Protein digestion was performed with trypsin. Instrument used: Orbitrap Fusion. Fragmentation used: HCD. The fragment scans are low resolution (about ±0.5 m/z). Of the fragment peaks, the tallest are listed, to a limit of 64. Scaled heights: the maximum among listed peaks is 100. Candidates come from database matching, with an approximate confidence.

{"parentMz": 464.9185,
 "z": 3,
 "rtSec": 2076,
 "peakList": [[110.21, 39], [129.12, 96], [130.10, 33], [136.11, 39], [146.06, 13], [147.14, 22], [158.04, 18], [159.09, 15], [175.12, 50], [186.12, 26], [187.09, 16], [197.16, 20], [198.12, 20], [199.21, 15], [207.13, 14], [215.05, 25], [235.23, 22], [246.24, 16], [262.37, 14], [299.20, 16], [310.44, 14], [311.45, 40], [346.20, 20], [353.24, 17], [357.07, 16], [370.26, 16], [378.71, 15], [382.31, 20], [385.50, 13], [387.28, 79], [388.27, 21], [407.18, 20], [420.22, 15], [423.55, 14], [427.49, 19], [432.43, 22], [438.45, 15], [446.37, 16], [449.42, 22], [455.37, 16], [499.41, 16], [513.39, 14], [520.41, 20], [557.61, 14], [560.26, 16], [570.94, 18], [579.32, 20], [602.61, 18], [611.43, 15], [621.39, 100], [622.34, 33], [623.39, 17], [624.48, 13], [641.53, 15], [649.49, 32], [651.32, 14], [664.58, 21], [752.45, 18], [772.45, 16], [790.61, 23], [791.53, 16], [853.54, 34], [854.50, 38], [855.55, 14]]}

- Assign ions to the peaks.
  y1 +R at 175.12 | y3 +PD at 387.28 | y5 +PH at 621.39 | y5++ at 311.45 | y6 +M at 752.45 | y7 +T at 853.54 | b6 at 641.53 | b7 +M at 772.45 | y3-NH3 at 370.26 | y7++ or b4 at 427.49 | imm H at 110.21 | y3 isotope at 388.27 | y5 isotope at 622.34

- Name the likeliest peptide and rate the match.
  KLNALTMPHPDR, probability 0.99

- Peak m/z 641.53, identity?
  The ion observed at m/z 641.53 is b6. It represents the first 6 residues (KLNALT), charge 1+.

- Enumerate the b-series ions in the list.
  b6 and b7.

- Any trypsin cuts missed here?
  1 left uncut: after K1.